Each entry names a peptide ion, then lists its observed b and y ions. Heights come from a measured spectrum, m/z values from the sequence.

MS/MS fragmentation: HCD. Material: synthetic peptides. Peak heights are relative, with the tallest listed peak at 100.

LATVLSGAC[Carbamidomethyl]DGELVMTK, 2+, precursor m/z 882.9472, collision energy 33
1267.57[100.0] [y12],286.18[68.0] [b3],1380.65[61.0] [y13]
1180.53[57.0] [y11],379.20[49.0] [y3],777.42[46.0] [y7]
185.13[36.0] [b2],385.24[34.0] [b4],1052.48[31.0] [y9]
248.16[30.0] [y2],591.35[30.0] [y5],478.27[29.0] [y4]
147.11[25.0] [y1],892.44[24.0] [y8],1123.51[21.0] [y10]

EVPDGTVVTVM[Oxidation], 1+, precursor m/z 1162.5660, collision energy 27
934.46[100.0] [y9],698.34[66.0] [b7],797.40[63.0] [b8]
898.45[35.0] [b9],465.24[33.0] [y4],599.27[20.0] [b6]
997.52[17.0] [b10],166.05[16.0] [y1],265.12[15.0] [y2]
366.17[14.0] [y3],564.31[8.0] [y5],722.38[4.0] [y7]
229.12[2.0] [b2],441.20[1.0] [b4],665.35[1.0] [y6]

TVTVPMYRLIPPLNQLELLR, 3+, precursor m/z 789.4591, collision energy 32
983.57[100.0] [y16^2],1083.63[50.0] [y18^2],596.86[44.4] [y10^2]
201.12[28.9] [b2],1192.70[22.2] [y10],302.17[17.8] [b3]
1174.67[12.2] [b10],1033.10[8.9] [y17^2],175.12[5.6] [y1]
885.52[5.6] [y7],1095.65[5.6] [y9],1061.58[4.4] [b9]
401.24[3.3] [b4],548.33[3.3] [y9^2],643.41[3.3] [y5]
401.29[2.2] [y3],530.33[2.2] [y4],935.04[2.2] [y15^2]
998.60[2.2] [y8],771.47[1.1] [y6],862.48[1.1] [b15^2]
869.52[1.1] [y14^2]

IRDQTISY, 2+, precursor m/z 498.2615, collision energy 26
727.41[100.0] [b6],269.11[89.0] [y2],182.08[50.0] [y1]
814.44[45.0] [b7],614.33[35.0] [b5],407.72[15.0] [b7^2]
307.67[6.0] [b5^2],513.28[4.0] [b4],364.21[2.0] [b6^2]
385.22[2.0] [b3],382.20[1.0] [y3]

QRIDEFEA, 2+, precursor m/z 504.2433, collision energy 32
642.32[100.0] [b5],789.39[68.0] [b6],513.28[21.0] [b4]
918.43[16.0] [b7],321.66[6.0] [b5^2],219.10[4.0] [y2]
285.17[4.0] [b2],398.25[3.0] [b3],257.14[2.0] [b4^2]

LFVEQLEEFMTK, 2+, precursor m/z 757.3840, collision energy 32
261.16[100.0] [b2],1154.54[37.0] [y9],1253.61[25.0] [y10]
784.35[24.0] [y6],897.44[24.0] [y7],526.27[21.0] [y4]
1025.50[17.0] [y8],655.31[15.0] [y5],379.20[14.0] [y3]
360.23[11.0] [b3],147.11[10.0] [y1],248.16[9.0] [y2]

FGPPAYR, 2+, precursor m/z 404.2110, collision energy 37
506.27[100.0] [y4],175.12[21.0] [y1],253.64[18.0] [y4^2]
660.35[17.0] [y6],603.32[15.0] [y5],409.22[14.0] [y3]
302.17[9.0] [y5^2],338.18[6.0] [y2],205.10[4.0] [b2]

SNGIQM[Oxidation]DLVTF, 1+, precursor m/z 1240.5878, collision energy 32
259.10[100.0] [b3],762.31[59.0] [b7],372.19[43.0] [b4]
875.39[37.0] [b8],202.08[28.0] [b2],647.28[28.0] [b6]
500.25[26.0] [b5],869.41[12.0] [y7],267.13[9.0] [y2]
974.46[9.0] [b9]

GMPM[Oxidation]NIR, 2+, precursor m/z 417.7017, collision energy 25
323.67[100.0] [y5^2],646.33[39.0] [y5],189.07[5.0] [b2]
549.28[5.0] [y4],402.25[3.0] [y3],175.12[1.0] [y1]

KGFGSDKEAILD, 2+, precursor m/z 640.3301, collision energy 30
517.27[100.0] [b10^2],1033.53[59.0] [b10],247.13[55.0] [y2]
573.81[54.0] [b11^2],460.73[51.0] [b9^2],920.45[34.0] [b9]
849.41[15.0] [b8],592.27[14.0] [b6],720.37[13.0] [b7]
1151.56[11.0] [y11],425.21[9.0] [b8^2],186.12[7.0] [b2]
947.47[7.0] [y9],333.19[6.0] [b3],477.25[6.0] [b5]
360.21[5.0] [y3],688.39[4.0] [y6],390.21[3.0] [b4]
1094.54[3.0] [y10],134.04[2.0] [y1]

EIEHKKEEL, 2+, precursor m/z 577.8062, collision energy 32
512.26[100.0] [b8^2],243.13[95.8] [b2],447.74[74.5] [b7^2]
646.38[67.0] [y5],783.44[59.6] [y6],518.28[57.5] [y4]
912.48[52.1] [y7],456.74[50.0] [y7^2],513.28[41.5] [y8^2]
392.22[40.4] [y6^2],894.47[40.4] [b7],765.43[19.2] [b6]
637.33[18.1] [b5],132.10[16.0] [y1],383.22[12.8] [b6^2]
1023.51[12.8] [b8],509.24[11.7] [b4],261.14[9.6] [y2]
372.18[9.6] [b3]

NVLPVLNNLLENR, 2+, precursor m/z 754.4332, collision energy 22
1181.66[100.0] [y10],591.34[64.0] [y10^2],327.20[47.0] [b3]
214.12[42.0] [b2],647.88[38.0] [y11^2],872.46[8.0] [y7]
1294.75[7.0] [y11],985.54[6.0] [y8],418.20[4.0] [y3]
289.16[3.0] [y2],531.29[3.0] [y4],636.41[3.0] [b6]
424.26[2.0] [b4],523.32[2.0] [b5],758.42[2.0] [y6]
1084.61[2.0] [y9],644.37[1.0] [y5],977.58[1.0] [b9]
1090.66[1.0] [b10]